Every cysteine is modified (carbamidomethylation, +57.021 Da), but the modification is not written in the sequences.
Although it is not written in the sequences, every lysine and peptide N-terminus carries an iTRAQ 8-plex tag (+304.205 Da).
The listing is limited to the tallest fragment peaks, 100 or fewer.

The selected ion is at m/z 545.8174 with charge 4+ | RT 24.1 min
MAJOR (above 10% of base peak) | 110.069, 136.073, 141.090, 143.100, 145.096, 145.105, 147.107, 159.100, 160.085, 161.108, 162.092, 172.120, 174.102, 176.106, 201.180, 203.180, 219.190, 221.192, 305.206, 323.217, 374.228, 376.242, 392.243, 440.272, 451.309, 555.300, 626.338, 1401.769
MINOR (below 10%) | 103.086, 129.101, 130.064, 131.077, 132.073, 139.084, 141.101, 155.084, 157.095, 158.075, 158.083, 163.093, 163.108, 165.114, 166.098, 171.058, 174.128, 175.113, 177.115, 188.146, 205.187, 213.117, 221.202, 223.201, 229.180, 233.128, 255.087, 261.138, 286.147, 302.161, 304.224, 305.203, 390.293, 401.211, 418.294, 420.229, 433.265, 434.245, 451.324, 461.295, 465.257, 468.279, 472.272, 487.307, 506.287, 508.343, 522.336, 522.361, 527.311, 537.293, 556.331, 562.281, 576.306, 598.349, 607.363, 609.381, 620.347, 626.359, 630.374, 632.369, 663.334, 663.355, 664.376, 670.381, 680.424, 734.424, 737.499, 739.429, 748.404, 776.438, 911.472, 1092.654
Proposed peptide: SYALDKDVASAK
Probability correct: 90%
Molecular formula: C76[13C]21H162N23[15N]3O29 | Calculated monoisotopic mass: 2179.2617 Da | Intensity explained: 14% | Cleavages seen: 9 of 11 | From protein: Leucine-rich PPR motif-containing protein, mitochondrial (Lrpprc, Q6PB66) | Protein positions: 1325-1336 | Species: Mus musculus | Observed mass: 2179.240 Da
Annotation: 451.324 y1 | 522.361 y2 | 609.381 y3 | 680.424 y4 | 392.243 b1 | 555.300 b2 | 626.338 b3 | 739.429 b4 | 1401.769 b7 | 537.293 b2-H2O | 527.311 a2 | 598.349 a3 | 136.073 imm. Y

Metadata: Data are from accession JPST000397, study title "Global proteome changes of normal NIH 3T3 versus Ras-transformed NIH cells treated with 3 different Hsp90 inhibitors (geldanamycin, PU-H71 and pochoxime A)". The sample under study is from Mus musculus. Experimental condition: material: cultured fibroblast cells; time: 24 h treatment; medium: DMEM with 10% fetal bovine serum; mixed in run: normal NIH-3T3 and Ras-transformed NIH-3T3 cells treated with vehicle (DMSO), geldanamycin, PU-H71 or pochoxime A. Digestion protease: trypsin. The experiment used TripleTOF 5600 as its mass spectrometer.